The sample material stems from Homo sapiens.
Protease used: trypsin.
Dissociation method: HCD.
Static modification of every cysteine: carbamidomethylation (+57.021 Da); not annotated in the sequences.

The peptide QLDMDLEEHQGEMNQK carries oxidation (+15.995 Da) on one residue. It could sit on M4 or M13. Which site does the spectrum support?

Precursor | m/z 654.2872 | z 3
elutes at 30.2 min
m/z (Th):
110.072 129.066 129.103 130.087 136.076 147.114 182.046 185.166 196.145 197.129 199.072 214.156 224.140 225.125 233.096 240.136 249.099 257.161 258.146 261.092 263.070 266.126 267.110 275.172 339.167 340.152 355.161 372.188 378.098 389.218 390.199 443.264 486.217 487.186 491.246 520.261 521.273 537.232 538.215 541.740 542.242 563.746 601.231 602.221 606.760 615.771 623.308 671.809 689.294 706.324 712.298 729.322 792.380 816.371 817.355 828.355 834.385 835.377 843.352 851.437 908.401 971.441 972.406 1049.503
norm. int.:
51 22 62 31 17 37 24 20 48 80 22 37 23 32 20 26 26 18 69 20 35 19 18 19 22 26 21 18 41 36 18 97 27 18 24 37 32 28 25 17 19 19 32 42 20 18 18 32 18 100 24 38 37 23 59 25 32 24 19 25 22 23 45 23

Assigned site M4: QLDM[Oxidation]DLEEHQGEMNQK. A fit to y4+ at 520.261, y6+ at 706.324 and y12++ at 729.322 is obtained with M4 and not with M13.

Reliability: 99%
Fragment annotation: 110.072 (H immonium); 129.103 (y1-H2O+); 130.087 (y1-NH3+); 147.114 (y1+); 214.156 (a2+); 224.140 (b2-H2O+); 225.125 (b2-NH3+); 233.096 (internal EM-CO); 249.099 (internal EH-H2O); 257.161 (y2-H2O+); 258.146 (y2-NH3+); 261.092 (internal EM); 263.070 (internal DM[Oxidation]); 266.126 (internal HQ); 267.110 (internal EH); 275.172 (y2+); 339.167 (b3-H2O+); 340.152 (b3-NH3+); 372.188 (y3-NH3+); 378.098 (internal DM[Oxidation]D); 389.218 (y3+); 487.186 (b4-NH3+); 520.261 (y4+); 541.740 (y9-H2O++); 542.242 (y9-H2O++ iso1); 601.231 (b5-H2O+); 602.221 (b5-NH3+); 606.760 (y10-NH3++); 671.809 (y11++); 689.294 (y6-NH3+); 706.324 (y6+); 712.298 (b12-H2O++); 729.322 (y12++); 816.371 (y7-H2O+); 817.355 (y7-NH3+); 834.385 (y7+); 843.352 (b7-H2O+); 971.441 (y8+); 972.406 (b8-H2O+)